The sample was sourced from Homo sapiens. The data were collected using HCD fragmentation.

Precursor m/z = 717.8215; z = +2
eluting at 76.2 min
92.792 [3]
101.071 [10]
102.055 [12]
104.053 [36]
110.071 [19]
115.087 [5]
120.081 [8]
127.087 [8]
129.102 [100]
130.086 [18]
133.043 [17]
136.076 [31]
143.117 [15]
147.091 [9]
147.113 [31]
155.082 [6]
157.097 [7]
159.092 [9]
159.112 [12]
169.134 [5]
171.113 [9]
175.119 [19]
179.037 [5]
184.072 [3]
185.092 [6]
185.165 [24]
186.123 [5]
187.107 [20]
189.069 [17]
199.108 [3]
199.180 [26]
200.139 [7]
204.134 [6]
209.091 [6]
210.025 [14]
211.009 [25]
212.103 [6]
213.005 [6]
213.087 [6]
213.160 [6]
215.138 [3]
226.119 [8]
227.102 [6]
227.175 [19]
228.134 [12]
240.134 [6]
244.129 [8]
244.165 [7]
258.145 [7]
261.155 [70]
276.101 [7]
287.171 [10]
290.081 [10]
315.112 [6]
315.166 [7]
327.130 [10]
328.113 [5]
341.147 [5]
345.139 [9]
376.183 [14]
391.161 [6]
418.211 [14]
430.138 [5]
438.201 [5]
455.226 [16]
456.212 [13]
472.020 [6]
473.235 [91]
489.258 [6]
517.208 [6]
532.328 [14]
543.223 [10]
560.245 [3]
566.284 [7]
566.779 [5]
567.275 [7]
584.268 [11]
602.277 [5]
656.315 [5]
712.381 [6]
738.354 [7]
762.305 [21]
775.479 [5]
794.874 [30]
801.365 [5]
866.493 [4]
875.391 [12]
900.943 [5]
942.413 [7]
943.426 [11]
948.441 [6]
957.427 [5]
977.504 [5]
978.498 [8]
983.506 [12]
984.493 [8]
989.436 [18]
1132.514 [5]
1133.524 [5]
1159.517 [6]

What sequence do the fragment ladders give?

Precursor neutral mass is 1433.628 Da (m/z 717.8215, charge state 2+).

y ions in order from the C-terminus, measured from water plus a proton (19.018):
y1 147.113: +128.095 = K
y2 261.155: +114.042 = N
y3 376.183: +115.028 = a gap consistent with D
y4 473.235: +97.052 = P
y5 602.277: +129.042 = E
y6 762.305: +160.028 = C(+57.02)
y7 875.391: +113.086 = L/I
y8 989.436: +114.045 = N
Subtracting the last y ion from MH+: 445.20 = unidentified residues

Series: b; read from: N-terminus; start: a proton (1.007):
b2 189.069: +188.062 = a gap that fits G + M, or S + T (order open)
b3 276.101: +87.032 = S
b(n) 560.245: +284.144 = a gap that fits F + H, or Q + R (order open)

Given the precursor mass, the b ion at 276.101 and the y ion at 989.436 break bonds that are 170.11 apart: a gap that fits A + V, or G + L/I (order open)

Sequence with mass gaps: <gap 188.062>S<gap 170.11>NLC(cam)EP<gap 115.028>NK. Any L could be I.

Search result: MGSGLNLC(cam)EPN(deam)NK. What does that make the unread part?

The gap of 188.062 is MG, calculated 188.062.
The gap of 170.11 is GL, calculated 170.106.
The gap of 115.028 is N(deam), calculated 115.027.
Calculated mass 1433.628 Da; observed 1433.628 Da.

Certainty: 95%
Alternatives: MGSGLNLC(cam)EPNN(deam)K (5%)
Ion assignments, assuming the first:
m/z 102.055: E immonium
m/z 104.053: M immonium
m/z 129.102: y1-H2O
m/z 130.086: y1-NH3
m/z 133.043: C(cam) immonium
m/z 147.113: y1
m/z 189.069: b2
m/z 240.134: int SGL-H2O
m/z 244.129: y2-NH3
m/z 258.145: int SGL
m/z 261.155: y2
m/z 276.101: b3
m/z 315.112: b4-H2O
m/z 315.166: int GSGL
m/z 327.130: int PN(deam)N
m/z 376.183: y3
m/z 438.201: y7++
m/z 455.226: y4-H2O
m/z 456.212: y4-NH3
m/z 473.235: y4
m/z 517.208: int NLC(cam)E
m/z 543.223: b6-NH3
m/z 560.245: b6
m/z 584.268: y5-H2O
m/z 602.277: y5
m/z 762.305: y6
m/z 875.391: y7
m/z 989.436: y8